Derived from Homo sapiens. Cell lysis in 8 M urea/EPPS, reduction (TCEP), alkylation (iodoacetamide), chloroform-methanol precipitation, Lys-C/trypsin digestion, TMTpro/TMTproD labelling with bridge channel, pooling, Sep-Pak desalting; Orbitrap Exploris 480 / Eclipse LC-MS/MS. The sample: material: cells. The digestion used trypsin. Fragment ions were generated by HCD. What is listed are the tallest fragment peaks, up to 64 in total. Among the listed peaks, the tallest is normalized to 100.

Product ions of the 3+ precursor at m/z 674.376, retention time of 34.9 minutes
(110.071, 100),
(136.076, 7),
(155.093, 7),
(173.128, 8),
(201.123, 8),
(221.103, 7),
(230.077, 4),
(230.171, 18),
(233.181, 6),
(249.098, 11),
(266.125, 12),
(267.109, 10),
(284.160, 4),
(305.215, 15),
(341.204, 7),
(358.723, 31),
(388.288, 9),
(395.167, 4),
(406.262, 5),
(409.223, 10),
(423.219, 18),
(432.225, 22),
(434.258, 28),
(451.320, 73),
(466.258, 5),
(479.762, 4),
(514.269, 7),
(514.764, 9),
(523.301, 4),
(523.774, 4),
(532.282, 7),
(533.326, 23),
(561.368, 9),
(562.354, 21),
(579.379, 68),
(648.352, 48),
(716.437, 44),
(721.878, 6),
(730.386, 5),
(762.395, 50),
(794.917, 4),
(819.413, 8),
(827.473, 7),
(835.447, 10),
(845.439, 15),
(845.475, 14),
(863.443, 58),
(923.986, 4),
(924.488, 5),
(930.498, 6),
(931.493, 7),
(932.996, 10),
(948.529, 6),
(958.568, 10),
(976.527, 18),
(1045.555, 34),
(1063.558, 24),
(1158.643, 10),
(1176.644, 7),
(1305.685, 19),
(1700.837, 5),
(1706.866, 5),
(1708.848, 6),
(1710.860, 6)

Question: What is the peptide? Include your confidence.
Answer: (+304.21)-EVDNTLSLEHQK(+304.21) (high)

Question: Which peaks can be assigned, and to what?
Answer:
y_1: 451.320
y_2: 579.379
y_3: 716.437
y_3^2: 358.723
y_4: 845.475
y_5: 958.568
y_6^2: 523.301
b_1: 434.258
b_2: 533.326
b_3: 648.352
b_4: 762.395
b_5: 863.443
b_6: 976.527
b_7: 1063.558
b_8: 1176.644
b_9: 1305.685
b_10^2: 721.878
y_2-18: 561.368
y_2-17: 562.354
y_4-18: 827.473
b_5-18: 845.439
b_7-18: 1045.555
b_8-18: 1158.643
a_1: 406.262
a_5: 835.447
a_6: 948.529
LS-28 internal: 173.128
LS internal: 201.123
DN internal: 230.077
EH-18 internal: 249.098
HQ internal: 266.125
EH internal: 267.109
EHQ internal: 395.167
H immonium: 110.071
cleaved tag: 305.215

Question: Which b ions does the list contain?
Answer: b1, b2, b3, b4, b5, b6, b7, b8, b9 and b10.

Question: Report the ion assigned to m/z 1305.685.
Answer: m/z 1305.685 is labelled b_9, which refers to the first 9 residues (EVDNTLSLE), charge 1+.

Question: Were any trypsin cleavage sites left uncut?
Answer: No, none.